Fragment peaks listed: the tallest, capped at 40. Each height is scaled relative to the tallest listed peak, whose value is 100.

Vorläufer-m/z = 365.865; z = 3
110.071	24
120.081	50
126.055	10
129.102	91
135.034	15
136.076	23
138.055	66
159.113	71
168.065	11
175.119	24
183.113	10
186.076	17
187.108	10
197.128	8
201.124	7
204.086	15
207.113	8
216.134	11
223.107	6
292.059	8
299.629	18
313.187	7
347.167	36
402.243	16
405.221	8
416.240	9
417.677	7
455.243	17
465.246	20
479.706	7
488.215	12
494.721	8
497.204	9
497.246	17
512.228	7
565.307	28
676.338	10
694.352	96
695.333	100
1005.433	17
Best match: SVSKEYNLR
Probability correct: 99%
Elemental formula: C47H78N14O16
Matched intensity: 32%
Order not fixed by the main ion series: S1-V2, S3-K4, N7-L8
Peak assignments: y1 at 175.119; y4 at 565.307; y7^2 at 455.243; b2 at 187.108; b4 at 402.243; b6 at 694.352; b6-H2O at 676.338; a2 at 159.113; imm. Y at 136.076

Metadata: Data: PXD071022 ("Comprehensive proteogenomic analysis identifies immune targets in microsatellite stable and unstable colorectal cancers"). The sample material stems from Homo sapiens. The sample: material: primary tumor tissue (colon); clinical group: colorectal adenocarcinoma; extract: HLA class I peptides (W6/32 immunoprecipitation). There was no protease digestion in this experiment. The mass spectrometer used for acquisition was Orbitrap Ascend.